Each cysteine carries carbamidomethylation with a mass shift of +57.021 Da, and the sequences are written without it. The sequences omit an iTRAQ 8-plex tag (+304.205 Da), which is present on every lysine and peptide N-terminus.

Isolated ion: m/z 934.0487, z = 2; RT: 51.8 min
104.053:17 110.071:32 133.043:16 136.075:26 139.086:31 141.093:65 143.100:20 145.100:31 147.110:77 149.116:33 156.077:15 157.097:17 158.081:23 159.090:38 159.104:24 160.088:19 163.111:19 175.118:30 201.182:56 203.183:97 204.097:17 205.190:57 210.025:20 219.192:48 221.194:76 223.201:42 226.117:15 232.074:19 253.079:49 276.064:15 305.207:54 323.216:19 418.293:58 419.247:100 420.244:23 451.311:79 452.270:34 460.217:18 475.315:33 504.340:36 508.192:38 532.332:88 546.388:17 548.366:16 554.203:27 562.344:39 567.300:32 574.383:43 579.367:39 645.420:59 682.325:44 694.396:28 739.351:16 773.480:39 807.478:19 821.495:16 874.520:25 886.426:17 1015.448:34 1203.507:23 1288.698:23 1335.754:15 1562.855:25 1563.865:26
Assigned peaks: 451.311 -> y1, 579.367 -> y2, 694.396 -> y3, 807.478 -> y4, 1335.754 -> y8, 419.247 -> b1, 532.332 -> b2, 645.420 -> b3, 773.480 -> b4, 874.520 -> b5, 1288.698 -> b8, 562.344 -> y2-NH3, 504.340 -> a2, 159.090 -> imm(W), 305.207 -> cleaved tag
Candidates:
#1 NLIQTWIDQK (0.99)
Modified residues: only the fixed ones
Monoisotopic mass: 1866.0825 Da
Backbone bonds with an ion: 9 of 9
Neutral mass: 1866.083 Da
Order not shown by the fragments: none

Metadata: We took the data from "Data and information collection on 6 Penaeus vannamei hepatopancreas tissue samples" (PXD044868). The sample material stems from Penaeus vannamei. Sample conditions: material: hepatopancreas; treatment: white spot syndrome virus infection; time: 12 h post infection. Peptides were produced with trypsin as the protease. Spectra from Q Exactive HF.